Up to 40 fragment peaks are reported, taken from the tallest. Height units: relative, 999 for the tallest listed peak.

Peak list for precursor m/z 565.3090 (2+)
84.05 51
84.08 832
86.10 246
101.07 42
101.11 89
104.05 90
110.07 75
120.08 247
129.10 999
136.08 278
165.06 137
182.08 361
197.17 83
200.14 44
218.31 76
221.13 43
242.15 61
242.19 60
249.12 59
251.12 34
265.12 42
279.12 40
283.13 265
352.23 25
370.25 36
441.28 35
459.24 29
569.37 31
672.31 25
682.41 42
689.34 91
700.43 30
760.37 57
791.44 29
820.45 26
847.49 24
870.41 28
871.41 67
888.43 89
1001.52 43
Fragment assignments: 84.08 = Imm-K-NH3, 182.08 = y1, 136.08 = Imm-Y, 283.13 = y2, 120.08 = Imm-F, 86.10 = Imm-L/I, 689.34 = y5, 104.05 = Imm-M, 888.43 = y7, 101.11 = a1, 871.41 = y7-NH3, 242.15 = internal LQ, 242.19 = b2, 249.12 = internal FT, 760.37 = y6, 84.05 = Imm-Q-NH3, 200.14 = internal AK, 221.13 = internal FT-CO, 1001.52 = y8, 101.07 = Imm-Q, 265.12 = y2-H2O, 682.41 = b6-H2O, 279.12 = internal MF, 370.25 = b3, 441.28 = b4, 251.12 = internal MF-CO, 569.37 = b5, 700.43 = b6, 459.24 = internal QAKM, 870.41 = y7-H2O, 352.23 = b3-H2O, 672.31 = y5-NH3, 847.49 = b7
Candidates:
#1 KLQAKMFTY: 99%
PTMs: none; Formula: C53H84N12O13S; Precursor error: +2.9 ppm; Explained intensity: 71%; Backbone bonds with an ion: 8 of 8; Source protein: Zinc finger C3H1 domain-containing protein (ZFC3H1, O60293); Taxon: Homo sapiens; Observed mass: 1128.603 Da; Residues whose order the peaks leave open: none

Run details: This sample is of Homo sapiens origin. Sample conditions: extract: MHC class I immunoprecipitated peptides. The peptides were not produced by a protease digestion step. Which instrument? orbitrap.